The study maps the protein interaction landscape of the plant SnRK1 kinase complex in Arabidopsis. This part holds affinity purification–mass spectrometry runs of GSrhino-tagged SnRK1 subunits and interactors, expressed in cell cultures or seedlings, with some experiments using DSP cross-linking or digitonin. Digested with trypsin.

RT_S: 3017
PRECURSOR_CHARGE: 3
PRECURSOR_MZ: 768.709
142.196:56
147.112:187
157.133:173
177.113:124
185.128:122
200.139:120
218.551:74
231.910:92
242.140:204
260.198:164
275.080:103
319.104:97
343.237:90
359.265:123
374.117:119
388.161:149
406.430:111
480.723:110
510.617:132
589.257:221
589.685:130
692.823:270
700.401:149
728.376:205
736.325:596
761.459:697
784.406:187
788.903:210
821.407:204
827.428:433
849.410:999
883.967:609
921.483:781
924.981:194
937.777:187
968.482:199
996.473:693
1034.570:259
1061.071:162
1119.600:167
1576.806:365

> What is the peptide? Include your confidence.
SRESEFLFC(cam)NLC(cam)GTMLVLK - very high, 99%

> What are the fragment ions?
147.112 is y1 | 260.198 is y2 | 359.265 is y3 | 761.459 is y7 | 921.483 is y8 | 1034.570 is y9 | 589.257 is b5 | 736.325 is b6 | 849.410 is b7 | 996.473 is b8 | 968.482 is a8 | 275.080 is int(C(cam)N)